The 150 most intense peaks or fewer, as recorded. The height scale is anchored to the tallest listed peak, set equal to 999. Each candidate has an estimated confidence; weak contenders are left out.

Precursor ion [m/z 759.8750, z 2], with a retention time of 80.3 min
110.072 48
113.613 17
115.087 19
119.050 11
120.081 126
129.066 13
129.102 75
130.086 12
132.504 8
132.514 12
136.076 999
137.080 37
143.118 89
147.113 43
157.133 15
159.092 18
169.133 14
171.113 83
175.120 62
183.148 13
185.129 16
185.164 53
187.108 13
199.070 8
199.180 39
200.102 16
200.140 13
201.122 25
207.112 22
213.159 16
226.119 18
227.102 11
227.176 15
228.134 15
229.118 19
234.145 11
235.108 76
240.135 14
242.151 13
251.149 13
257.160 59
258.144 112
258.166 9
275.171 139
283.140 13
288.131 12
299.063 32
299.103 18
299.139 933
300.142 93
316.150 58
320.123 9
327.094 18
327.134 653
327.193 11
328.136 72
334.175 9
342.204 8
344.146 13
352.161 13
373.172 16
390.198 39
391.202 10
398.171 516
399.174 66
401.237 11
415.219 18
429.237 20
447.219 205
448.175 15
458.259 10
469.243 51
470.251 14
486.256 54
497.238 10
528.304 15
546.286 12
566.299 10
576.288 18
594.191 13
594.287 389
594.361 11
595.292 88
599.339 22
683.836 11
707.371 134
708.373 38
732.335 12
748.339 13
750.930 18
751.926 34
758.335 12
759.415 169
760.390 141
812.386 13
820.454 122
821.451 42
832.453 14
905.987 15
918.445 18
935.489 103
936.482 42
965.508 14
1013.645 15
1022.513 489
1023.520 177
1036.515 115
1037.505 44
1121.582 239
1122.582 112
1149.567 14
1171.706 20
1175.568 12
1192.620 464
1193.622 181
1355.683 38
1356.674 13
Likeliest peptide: YYAVSDLIFGDQK
Match confidence: very strong, 99%
Formula: C71H103N15O22
Calculated monoisotopic mass: 1517.7402 Da
Matched intensity: 83%
Bond coverage: 12 of 12
Taxon: Paracoccus denitrificans
Residues whose order the peaks leave open: none
Ions assigned:
120.081 imm(F)
129.102 y1-H2O+
130.086 y1-NH3+
136.076 imm(Y)
137.080 imm(Y) 13C
143.118 internal AV-CO
147.113 y1+
171.113 internal AV
187.108 internal VS
199.180 internal LI-CO
201.122 internal DL-CO
207.112 internal YA-CO
227.176 internal LI
229.118 internal DL
235.108 internal YA
257.160 y2-H2O+
258.144 y2-NH3+
258.166 y2-H2O+ 13C
275.171 y2+
299.139 a2+
300.142 a2+ 13C
316.150 internal SDL
320.123 internal FGD
327.134 b2+
328.136 b2+ 13C
334.175 internal YAV
342.204 internal DLI
373.172 y3-NH3+
390.198 y3+
391.202 y3+ 13C
398.171 b3+
399.174 b3+ 13C
415.219 internal VSDL
429.237 internal SDLI
447.219 y4+
469.243 a4+
497.238 b4+
594.287 y5+
595.292 y5+ 13C
707.371 y6+
708.373 y6+ 13C
812.386 b7+
820.454 y7+
821.451 y7+ 13C
935.489 y8+
1022.513 y9+
1023.520 y9+ 13C
1121.582 y10+
1122.582 y10+ 13C
1192.620 y11+
1193.622 y11+ 13C
1355.683 y12+

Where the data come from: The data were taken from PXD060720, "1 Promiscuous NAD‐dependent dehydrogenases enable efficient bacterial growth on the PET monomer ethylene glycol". Source organism: Paracoccus denitrificans SD1. Protease used: trypsin. Acquisition details: instrument Orbitrap Exploris 480, fragmentation HCD.